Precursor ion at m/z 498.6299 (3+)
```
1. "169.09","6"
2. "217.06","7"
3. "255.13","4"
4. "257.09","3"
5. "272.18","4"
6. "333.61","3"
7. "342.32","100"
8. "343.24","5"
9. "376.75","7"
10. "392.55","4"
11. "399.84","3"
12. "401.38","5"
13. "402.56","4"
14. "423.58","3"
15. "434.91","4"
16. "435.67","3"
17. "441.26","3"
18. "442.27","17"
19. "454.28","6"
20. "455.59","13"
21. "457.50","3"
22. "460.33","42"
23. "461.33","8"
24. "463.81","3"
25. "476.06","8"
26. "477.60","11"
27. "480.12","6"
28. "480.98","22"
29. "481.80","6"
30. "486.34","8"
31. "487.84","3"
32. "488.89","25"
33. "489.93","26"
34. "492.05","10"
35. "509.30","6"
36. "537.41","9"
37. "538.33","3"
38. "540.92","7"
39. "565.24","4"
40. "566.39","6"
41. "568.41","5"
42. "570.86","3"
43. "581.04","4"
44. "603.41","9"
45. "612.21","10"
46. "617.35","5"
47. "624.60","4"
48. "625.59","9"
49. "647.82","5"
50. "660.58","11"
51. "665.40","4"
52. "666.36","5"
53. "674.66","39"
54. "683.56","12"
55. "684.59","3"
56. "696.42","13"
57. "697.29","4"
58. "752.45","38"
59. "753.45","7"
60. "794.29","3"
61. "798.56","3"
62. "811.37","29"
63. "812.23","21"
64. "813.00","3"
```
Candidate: DRPAAGKDIRPAVK - high, 99%
Chemical formula: C64H112N22O19
Calculated monoisotopic mass: 1492.8474 Da
Precursor error: +13.7 ppm
Backbone bonds with an ion: 6 of 13
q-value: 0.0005
Precursor neutral mass: 1492.868 Da
Residues the ladder does not order: P3-G6, I9-V13
Assigned peaks: b2 (272.18) | y6++ (342.32) | y7++ (399.84) | y13+++ (460.33) | y8++ (463.81) | b6 (568.41) | y12++ (612.21) | b13++ (674.66) | y6 (683.56) | y6 isotope (684.59) | b7 (696.42) | b7 isotope (697.29) | y7 (798.56) | b8 (811.37)

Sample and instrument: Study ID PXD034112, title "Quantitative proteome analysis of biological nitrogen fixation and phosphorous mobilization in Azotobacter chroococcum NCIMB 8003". The sample: organism: Azotobacter chroococcum; strain: NCIMB 8003; material: cells. Protease for the digest: trypsin. Fragmentation was carried out by CID, with Orbitrap Fusion as the instrument. Fragment tolerance: 0.5 m/z.